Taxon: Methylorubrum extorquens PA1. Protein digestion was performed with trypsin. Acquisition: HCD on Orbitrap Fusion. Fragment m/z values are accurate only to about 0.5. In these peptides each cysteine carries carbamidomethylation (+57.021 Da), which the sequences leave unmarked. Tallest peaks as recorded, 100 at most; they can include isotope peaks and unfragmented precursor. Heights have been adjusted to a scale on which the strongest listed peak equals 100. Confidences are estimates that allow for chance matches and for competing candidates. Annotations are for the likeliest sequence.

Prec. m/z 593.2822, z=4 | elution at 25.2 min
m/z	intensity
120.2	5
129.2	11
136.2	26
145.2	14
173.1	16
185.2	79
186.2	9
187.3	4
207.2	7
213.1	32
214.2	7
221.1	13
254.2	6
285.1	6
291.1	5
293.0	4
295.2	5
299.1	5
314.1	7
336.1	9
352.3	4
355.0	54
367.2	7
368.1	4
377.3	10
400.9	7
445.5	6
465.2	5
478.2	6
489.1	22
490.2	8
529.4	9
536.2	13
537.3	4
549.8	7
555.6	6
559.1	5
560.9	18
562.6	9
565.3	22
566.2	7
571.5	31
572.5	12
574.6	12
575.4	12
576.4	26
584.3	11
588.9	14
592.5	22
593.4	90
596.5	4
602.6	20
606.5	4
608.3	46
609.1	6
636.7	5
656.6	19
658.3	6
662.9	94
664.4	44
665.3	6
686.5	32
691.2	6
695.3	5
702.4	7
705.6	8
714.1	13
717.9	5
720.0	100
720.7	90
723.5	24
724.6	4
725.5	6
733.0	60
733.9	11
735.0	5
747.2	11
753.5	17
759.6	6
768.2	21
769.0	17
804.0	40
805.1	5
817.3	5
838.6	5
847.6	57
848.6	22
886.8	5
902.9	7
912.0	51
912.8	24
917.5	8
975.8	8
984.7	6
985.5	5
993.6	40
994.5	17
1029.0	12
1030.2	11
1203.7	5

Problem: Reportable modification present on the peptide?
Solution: No reportable modification.

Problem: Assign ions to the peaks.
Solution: 753.5 y6; 377.3 y6 2+; 571.5 y10 2+; 664.4 y12 2+ +GE; 733.0 y13 2+ +H; 489.1 y13 3+; 768.2 y14 2+ +A; 804.0 y15 2+ +A; 847.6 y16 2+ +S; 912.0 y17 2+ +E; 608.3 y17 3+; 993.6 y18 2+ +Y; 662.9 y18 3+; 1029.0 y19 2+ +A; 686.5 y19 3+; 720.0 y20 3+ +T; 213.1 b2 +IV; 314.1 b3 +T; 254.2 y2-H2O; 367.2 b4-H2O; 817.3 b8-H2O; 185.2 a2; 588.9 prec-H2O 4+; 136.2 imm(Y)

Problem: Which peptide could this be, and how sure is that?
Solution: IVTAYESAAHGEGESDRNPNPR - 99%

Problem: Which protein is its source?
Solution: PhoH-like protein (ybeZ, A0A2N9AP38), residues 342 to 363; number of other genes with the same peptide: 1.

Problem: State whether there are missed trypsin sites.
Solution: missed=1; after R17.

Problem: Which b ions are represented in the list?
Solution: b2 and b3.

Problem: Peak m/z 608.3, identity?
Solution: For m/z 608.3, the assignment is y17 3+: the last 17 residues (ESAAHGEGESDRNPNPR), charge 3+.